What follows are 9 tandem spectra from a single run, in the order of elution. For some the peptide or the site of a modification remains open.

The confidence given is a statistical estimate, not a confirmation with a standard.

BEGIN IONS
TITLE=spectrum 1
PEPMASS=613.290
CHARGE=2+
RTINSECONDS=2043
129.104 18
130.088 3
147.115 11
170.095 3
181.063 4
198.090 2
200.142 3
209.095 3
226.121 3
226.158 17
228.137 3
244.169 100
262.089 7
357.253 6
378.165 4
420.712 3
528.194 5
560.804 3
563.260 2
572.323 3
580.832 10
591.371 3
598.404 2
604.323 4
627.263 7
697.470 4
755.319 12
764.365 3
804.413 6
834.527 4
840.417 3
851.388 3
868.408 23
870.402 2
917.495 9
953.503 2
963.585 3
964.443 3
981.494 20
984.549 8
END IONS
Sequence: GM(ox)GSIAAMEAGSK
How sure: 85%
Peaks accounted for:
  147.115 y1
  764.365 y8
  262.089 b3
  130.088 y1-NH3

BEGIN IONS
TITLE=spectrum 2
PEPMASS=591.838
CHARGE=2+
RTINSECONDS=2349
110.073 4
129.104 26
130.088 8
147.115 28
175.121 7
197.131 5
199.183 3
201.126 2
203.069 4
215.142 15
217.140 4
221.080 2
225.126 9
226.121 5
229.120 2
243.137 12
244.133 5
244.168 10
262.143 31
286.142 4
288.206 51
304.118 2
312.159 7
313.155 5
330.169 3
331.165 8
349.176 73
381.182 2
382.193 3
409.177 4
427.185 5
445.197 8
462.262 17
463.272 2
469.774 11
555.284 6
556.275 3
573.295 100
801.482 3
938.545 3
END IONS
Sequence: MLHETLITPK
How sure: 90%
Peaks accounted for:
  147.115 y1
  244.168 y2
  801.482 y7
  938.545 y8
  469.774 y8²⁺
  382.193 b3
  129.104 y1-H2O
  130.088 y1-NH3
  217.140 a2
  110.073 imm H

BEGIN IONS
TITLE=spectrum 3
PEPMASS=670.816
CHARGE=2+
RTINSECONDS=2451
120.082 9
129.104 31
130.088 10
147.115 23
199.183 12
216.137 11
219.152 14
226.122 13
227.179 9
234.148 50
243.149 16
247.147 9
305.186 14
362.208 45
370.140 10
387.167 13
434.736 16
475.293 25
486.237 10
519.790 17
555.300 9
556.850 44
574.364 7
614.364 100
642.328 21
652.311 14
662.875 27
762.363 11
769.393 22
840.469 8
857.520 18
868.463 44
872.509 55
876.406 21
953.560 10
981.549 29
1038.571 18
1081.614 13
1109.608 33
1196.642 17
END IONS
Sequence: FVAM(ox)GGPFGGDGGR
How sure: 60%
Peaks accounted for:
  762.363 y8
  876.406 y10
  247.147 b2
  387.167 y4-NH3
  219.152 a2
  120.082 imm F

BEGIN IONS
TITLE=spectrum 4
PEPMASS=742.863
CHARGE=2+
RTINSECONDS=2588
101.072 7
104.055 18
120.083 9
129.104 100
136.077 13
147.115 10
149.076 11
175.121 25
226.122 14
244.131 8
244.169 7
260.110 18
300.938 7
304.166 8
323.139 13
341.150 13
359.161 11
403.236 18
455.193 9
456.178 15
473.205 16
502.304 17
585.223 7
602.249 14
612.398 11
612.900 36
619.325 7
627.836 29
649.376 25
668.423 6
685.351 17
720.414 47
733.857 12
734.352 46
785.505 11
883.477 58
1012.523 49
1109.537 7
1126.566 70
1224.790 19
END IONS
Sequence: DDKNEYAFVVER
How sure: 99%
Peaks accounted for:
  175.121 y1
  304.166 y2
  403.236 y3
  502.304 y4
  649.376 y5
  720.414 y6
  883.477 y7
  1012.523 y8
  1126.566 y9
  627.836 y10²⁺
  685.351 y11²⁺
  359.161 b3
  473.205 b4
  602.249 b5
  1109.537 y9-NH3
  619.325 y10-NH3²⁺
  341.150 b3-H2O
  455.193 b4-H2O
  456.178 b4-NH3
  585.223 b5-NH3
  733.857 precursor-H2O²⁺
  734.352 precursor-NH3²⁺
  244.131 int. DK
  120.083 imm F
  136.077 imm Y

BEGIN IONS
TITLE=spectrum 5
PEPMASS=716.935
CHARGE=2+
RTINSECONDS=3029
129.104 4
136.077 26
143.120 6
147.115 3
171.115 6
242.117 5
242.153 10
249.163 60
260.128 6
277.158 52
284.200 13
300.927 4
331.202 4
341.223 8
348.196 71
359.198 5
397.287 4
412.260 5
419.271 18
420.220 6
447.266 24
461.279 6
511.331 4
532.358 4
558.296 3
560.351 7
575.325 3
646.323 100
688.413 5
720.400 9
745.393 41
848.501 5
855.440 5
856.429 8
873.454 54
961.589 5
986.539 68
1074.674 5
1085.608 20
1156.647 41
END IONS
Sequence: TSAVLLKPIDFTK
How sure: 90%
Peaks accounted for:
  147.115 y1
  720.400 y6
  848.501 y7
  961.589 y8
  1074.674 y9
  260.128 b3
  359.198 b4
  129.104 y1-H2O
  242.117 b3-H2O
  331.202 a4
Probably co-isolated: YIAVLQVPETSGR/2 at m/z 716.90, with b2 277.158, b3 348.196, b4 447.266, b5 560.351, y6 646.323, b6 688.413, y7 745.393, y8 873.454, y9 986.539, y10 1085.608, y11 1156.647

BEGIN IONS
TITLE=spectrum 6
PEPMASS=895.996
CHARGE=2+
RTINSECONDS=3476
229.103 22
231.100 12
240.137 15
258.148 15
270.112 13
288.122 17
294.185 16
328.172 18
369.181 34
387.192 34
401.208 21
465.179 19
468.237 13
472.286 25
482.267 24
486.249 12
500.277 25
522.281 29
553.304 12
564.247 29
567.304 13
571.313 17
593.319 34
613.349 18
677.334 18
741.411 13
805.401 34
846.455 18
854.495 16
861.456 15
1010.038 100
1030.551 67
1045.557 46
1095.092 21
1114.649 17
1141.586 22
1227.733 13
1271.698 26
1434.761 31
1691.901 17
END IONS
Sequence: (pyro)-QHTDVLFIIQPVNQR
How sure: 90%
Peaks accounted for:
  613.349 y5
  741.411 y6
  854.495 y7
  1114.649 y9
  1227.733 y10
  465.179 b4
  564.247 b5
  677.334 b6

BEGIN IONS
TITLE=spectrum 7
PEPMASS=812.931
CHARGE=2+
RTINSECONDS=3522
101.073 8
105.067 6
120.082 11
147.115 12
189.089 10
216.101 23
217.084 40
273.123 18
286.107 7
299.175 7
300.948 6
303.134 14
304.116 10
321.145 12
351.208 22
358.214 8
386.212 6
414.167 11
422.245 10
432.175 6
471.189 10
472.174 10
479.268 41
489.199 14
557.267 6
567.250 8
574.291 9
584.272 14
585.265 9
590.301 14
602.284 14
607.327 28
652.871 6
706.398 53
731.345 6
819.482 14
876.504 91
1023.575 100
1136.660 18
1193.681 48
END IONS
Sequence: TDSQGLFGIVQGAGFK
How sure: 99%
Peaks accounted for:
  147.115 y1
  351.208 y3
  422.245 y4
  479.268 y5
  607.327 y6
  706.398 y7
  819.482 y8
  876.504 y9
  1023.575 y10
  1136.660 y11
  1193.681 y12
  217.084 b2
  304.116 b3
  432.175 b4
  489.199 b5
  602.284 b6
  590.301 y6-NH3
  286.107 b3-H2O
  414.167 b4-H2O
  471.189 b5-H2O
  472.174 b5-NH3
  584.272 b6-H2O
  731.345 b7-H2O
  189.089 a2
  574.291 a6
  216.101 int. SQ
  273.123 int. SQG
  299.175 int. QGL
  101.073 imm Q
  120.082 imm F

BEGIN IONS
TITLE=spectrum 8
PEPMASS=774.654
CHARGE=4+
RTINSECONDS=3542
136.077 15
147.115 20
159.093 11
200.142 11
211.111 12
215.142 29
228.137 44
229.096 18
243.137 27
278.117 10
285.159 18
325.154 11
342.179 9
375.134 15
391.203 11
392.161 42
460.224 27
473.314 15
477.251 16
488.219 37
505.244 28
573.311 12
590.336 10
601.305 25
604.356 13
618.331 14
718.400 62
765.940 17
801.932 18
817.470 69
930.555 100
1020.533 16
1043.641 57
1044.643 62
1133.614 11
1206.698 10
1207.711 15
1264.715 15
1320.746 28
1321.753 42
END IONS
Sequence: IETLMNHEIANNLPVSWLETDIESAKK
How sure: 60%
Peaks accounted for:
  147.115 y1
  1020.533 y9
  1133.614 y10
  801.932 y14²⁺
  243.137 b2
  215.142 a2
  159.093 imm W
Probably co-isolated: INGGYILVNMGGLVK/2 at m/z 774.44, with b2 228.137, b3 285.159, b4 342.179, y5 473.314, b5 505.244, y6 604.356, b6 618.331, y7 718.400, y8 817.470, y9 930.555, y10 1043.641, y11 1206.698, y13 1320.746

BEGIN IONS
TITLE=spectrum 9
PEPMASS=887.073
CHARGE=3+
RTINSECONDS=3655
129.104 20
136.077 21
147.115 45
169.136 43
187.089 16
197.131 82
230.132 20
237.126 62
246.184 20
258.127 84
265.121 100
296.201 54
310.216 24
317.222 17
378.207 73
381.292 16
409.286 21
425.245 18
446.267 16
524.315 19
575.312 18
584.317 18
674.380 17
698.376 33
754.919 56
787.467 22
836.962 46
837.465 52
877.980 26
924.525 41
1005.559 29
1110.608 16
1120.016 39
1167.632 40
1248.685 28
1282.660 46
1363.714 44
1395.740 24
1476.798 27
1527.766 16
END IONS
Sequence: AWYPVDAIDESIHEIDDDDDTPK
How sure: 60%
Peaks accounted for:
  147.115 y1
  1120.016 y20²⁺
  258.127 b2
  230.132 a2
  136.077 imm Y

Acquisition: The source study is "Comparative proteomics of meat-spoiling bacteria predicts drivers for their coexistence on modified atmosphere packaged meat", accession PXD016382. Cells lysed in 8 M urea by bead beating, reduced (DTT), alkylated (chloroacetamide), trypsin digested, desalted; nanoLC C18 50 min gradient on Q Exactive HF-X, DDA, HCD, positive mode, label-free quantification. Digestion was done with trypsin. Fragmentation by HCD; spectra measured on Q Exactive HF-X.